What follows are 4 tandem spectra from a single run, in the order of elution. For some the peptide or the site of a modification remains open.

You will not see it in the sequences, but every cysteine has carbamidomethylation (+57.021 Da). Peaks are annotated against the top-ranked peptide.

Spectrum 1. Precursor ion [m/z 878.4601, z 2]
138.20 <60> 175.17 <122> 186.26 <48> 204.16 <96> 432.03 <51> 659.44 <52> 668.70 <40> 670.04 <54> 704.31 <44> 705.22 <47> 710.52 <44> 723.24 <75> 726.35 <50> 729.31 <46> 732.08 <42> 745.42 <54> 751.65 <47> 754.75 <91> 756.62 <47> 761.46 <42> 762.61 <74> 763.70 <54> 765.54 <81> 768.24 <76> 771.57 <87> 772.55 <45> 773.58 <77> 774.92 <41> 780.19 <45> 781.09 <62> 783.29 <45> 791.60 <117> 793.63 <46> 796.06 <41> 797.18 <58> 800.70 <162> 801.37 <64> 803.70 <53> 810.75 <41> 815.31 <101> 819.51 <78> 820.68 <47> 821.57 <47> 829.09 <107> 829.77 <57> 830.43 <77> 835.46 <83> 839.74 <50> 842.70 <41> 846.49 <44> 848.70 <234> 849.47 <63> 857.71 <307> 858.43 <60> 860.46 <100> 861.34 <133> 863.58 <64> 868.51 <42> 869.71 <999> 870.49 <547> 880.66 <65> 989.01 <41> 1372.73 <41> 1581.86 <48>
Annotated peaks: y1 (175.17), y7 (705.22), y8-NH3 (745.42), b16++ (791.60), y9-NH3 (858.43), b8-H2O (863.58), parent-H2O++ (869.71), y14 (1372.73), b16 (1581.86)
Rank 1: ARRPESALLGGSEAGER
Assignment confidence: probable
Molecular formula: C71H122N26O26; Precursor error: +1.9 ppm; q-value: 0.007; Protein match: Neurosecretory protein VGF (VGF, O15240)

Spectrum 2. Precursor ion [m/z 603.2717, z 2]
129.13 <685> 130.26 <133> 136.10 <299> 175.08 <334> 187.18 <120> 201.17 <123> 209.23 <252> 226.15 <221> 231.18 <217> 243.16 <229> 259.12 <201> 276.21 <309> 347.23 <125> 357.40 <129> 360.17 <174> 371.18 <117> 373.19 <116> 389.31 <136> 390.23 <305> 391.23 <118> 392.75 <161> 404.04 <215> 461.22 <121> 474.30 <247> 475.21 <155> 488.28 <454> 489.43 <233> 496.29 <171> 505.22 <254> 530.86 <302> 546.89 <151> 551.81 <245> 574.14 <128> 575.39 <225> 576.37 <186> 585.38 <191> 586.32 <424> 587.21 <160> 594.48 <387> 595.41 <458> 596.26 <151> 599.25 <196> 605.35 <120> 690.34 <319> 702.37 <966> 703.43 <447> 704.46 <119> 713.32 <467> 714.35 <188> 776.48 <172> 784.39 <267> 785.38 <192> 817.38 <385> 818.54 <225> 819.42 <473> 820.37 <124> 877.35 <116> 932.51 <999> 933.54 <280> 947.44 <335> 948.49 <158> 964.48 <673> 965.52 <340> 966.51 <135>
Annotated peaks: no ion series assigned
Rank 1: unidentified

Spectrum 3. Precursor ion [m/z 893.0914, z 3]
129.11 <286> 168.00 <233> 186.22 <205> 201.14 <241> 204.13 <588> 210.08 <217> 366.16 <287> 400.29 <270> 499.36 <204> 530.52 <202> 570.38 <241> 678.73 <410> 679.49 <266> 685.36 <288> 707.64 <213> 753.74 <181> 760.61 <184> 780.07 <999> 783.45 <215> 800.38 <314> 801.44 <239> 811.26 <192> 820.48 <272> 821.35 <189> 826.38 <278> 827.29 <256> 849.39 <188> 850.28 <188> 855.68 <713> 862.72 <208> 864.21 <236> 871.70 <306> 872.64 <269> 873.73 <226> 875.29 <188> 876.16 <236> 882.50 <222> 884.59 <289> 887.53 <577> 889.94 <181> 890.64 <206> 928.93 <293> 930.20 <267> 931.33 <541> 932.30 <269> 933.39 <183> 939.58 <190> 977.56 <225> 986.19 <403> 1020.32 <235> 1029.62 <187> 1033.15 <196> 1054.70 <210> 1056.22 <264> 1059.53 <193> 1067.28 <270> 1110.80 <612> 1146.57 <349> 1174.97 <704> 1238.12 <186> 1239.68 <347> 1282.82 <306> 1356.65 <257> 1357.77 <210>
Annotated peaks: b2 (201.14), y4 (400.29), y5 (499.36), y10++ (530.52), y6 (570.38), y13++ (678.73), y7 (685.36), y8-NH3 or y22+++ (783.45), y8 (800.38), y24+++ (855.68), y16++ (871.70), parent-H2O+++ (887.53), y17++ (928.93), y9 (931.33), y9 isotope (932.30), b17++ (939.58), b19++ (1054.70), y10 (1059.53), y19++ (1067.28), y20++ (1110.80), b22++ or y22++ (1174.97), y24++ (1282.82), y13 (1356.65), y13 isotope (1357.77)
Rank 1: LSEGASYLDHTFPAEKMDDAVAPGR
Assignment confidence: confident
Molecular formula: C116H177N31O40S; Precursor error: +1.3 ppm; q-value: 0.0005; Protein match: Coagulation factor V (F5, P12259)

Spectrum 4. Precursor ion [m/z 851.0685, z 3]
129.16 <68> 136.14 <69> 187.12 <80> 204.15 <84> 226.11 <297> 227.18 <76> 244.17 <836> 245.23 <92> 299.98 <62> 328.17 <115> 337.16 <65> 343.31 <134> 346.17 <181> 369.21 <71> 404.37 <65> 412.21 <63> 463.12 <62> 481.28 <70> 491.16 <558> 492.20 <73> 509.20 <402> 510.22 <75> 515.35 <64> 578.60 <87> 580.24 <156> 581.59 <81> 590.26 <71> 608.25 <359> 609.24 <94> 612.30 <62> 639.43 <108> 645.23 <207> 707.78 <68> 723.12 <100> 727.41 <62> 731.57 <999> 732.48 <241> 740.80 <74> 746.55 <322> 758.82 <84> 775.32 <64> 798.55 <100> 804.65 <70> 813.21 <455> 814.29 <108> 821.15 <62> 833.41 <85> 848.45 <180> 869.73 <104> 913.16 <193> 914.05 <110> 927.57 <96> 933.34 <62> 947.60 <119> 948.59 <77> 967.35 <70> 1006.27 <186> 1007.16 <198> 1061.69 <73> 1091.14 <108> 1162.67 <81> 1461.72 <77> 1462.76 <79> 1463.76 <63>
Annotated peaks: imm Y (136.14), b2 (187.12), y3 (404.37), y15+++ (580.24), y11++ (639.43), b6 (727.41), y13++ (731.57), y14++ (813.21), y7 (848.45), y15++ (869.73), y16++ (913.16), b8 (927.57), y8 (947.60), y8 isotope (948.59), y17++ (1006.27), y10 (1162.67), y13 (1461.72), y13 isotope (1462.76)
Rank 1: ADEPQWSLYPSDSQVSEEVKTR
Assignment confidence: confident
Molecular formula: C110H167N29O41; Precursor error: -1.5 ppm; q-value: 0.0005; Protein match: Secretogranin-1 (CHGB, P05060)

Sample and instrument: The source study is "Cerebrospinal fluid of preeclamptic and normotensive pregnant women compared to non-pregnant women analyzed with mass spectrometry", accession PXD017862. Species of origin: Homo sapiens. The study asks whether pregnancy-related proteins in cerebrospinal fluid are associated with preeclampsia. CSF collected at spinal anesthesia from preeclamptic women, normotensive pregnant women and non-pregnant women was compared by label-free proteomics. CSF (1 mL) taken before anesthetic administration, centrifuged within one hour, stored at -80 °C; label-free LC-MS/MS on an Orbitrap Fusion Lumos. Experimental condition: material: cerebrospinal fluid. Cleavage enzyme: trypsin. The spectra come from Orbitrap Fusion Lumos, and fragmentation was by HCD. Fragments were measured at unit resolution, so match them within 0.5 m/z.